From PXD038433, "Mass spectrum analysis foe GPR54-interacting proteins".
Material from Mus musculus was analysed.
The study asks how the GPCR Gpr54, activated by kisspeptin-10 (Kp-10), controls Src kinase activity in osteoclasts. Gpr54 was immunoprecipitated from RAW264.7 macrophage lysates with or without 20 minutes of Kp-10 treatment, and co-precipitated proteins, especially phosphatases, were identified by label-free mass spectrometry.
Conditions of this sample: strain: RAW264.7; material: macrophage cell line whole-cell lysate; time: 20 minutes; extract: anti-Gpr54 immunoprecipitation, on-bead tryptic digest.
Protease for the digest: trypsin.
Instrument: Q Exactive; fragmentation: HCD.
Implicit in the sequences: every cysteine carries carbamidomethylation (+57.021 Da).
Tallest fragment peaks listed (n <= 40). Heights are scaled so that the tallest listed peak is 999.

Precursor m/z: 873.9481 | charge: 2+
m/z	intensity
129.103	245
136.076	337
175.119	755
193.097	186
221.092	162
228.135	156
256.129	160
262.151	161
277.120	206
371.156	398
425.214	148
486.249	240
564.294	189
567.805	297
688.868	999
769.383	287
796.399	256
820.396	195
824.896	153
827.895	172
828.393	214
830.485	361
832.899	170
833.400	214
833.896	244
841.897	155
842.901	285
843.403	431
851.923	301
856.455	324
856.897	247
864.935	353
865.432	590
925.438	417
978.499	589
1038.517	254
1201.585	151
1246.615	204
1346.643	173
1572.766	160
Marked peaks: y1+ +R 175.119 | y8+ 978.499 | y9++ +R 567.805 | y11++ +IE 688.868 | b2+ +[+27.9949]-NL 256.129 | b3+ +D 371.156 | b6+ +IER 769.383 | b13+ 1572.766 | y10-NH3+ 1246.615 | a2+ 228.135 | parent-H2O++ 864.935 | parent-NH3++ 865.432 | Imm-Y 136.076
Peptide call: [+27.9949]-NLDIERPTYTNLNR, probability 30%